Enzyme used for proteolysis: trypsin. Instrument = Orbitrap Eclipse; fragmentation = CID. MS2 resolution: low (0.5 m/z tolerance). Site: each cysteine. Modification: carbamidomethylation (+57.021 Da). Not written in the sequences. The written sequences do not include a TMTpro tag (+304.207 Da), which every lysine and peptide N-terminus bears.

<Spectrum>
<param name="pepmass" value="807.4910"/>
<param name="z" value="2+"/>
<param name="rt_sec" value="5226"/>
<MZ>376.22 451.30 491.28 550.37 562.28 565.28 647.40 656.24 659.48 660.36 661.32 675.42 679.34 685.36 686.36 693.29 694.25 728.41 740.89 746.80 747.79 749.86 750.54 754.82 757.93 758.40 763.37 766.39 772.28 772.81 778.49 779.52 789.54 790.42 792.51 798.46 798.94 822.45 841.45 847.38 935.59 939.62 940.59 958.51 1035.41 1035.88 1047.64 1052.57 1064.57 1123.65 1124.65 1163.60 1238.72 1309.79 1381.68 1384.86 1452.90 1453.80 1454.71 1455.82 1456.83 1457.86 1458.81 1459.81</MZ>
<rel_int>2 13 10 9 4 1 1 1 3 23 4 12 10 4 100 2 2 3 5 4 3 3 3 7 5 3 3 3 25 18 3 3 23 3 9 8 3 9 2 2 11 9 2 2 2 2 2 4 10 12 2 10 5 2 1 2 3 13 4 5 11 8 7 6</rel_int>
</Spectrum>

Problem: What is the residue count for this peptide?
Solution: Length: 9 residues.

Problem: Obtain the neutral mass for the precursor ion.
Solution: M = (m/z − 1.00728) × 2 = 1612.967 Da.

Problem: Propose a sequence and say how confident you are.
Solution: ADALFIEVK
Confidence: high

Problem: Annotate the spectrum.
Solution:
| m/z | ion |
|---|---|
| 451.30 | y1 |
| 550.37 | y2 |
| 679.34 | y3 |
| 792.51 | y4 |
| 939.62 | y5 |
| 1052.57 | y6 |
| 1123.65 | y7 |
| 1238.72 | y8 |
| 376.22 | b1 |
| 491.28 | b2 |
| 562.28 | b3 |
| 675.42 | b4 |
| 822.45 | b5 |
| 935.59 | b6 |
| 1064.57 | b7 |
| 1163.60 | b8 |
| 798.46 | parent-18^2 |
| 940.59 | y5 13C |
| 1124.65 | y7 13C |